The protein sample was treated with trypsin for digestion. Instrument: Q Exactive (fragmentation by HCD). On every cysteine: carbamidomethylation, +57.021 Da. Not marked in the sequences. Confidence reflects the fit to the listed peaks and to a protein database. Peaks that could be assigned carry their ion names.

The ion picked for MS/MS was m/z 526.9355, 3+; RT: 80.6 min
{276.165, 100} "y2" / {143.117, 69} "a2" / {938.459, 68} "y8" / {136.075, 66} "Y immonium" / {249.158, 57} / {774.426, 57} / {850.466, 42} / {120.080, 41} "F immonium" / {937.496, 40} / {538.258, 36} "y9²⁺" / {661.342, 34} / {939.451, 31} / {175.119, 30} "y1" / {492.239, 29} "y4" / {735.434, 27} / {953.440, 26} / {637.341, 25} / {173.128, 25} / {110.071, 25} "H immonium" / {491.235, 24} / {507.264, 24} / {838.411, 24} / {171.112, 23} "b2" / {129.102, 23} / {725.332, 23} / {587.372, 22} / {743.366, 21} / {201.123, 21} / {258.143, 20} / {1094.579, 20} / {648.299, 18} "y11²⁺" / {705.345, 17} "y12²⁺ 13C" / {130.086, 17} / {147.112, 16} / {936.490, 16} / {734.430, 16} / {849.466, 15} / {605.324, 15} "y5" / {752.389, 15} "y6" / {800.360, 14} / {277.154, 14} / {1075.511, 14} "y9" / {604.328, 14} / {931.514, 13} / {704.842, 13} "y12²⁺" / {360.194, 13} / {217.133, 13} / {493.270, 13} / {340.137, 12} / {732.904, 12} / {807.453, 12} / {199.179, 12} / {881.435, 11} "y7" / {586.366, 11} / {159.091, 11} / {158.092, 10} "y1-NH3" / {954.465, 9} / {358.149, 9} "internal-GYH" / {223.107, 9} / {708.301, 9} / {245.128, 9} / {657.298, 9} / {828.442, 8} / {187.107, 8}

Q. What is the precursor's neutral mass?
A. A neutral mass of 1577.785 Da follows from (m/z − 1.00728) × 3.

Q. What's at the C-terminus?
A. Arginine (R).

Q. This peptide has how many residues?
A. It contains 14 residues.

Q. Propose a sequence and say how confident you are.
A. GLIGYHGEFLTDTR (confident, 99%)

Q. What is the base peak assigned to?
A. m/z 276.165: y2, the last 2 residues (TR), charge 1+.

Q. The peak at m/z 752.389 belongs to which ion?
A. m/z 752.389, ion y6, the last 6 residues (FLTDTR), charge 1+.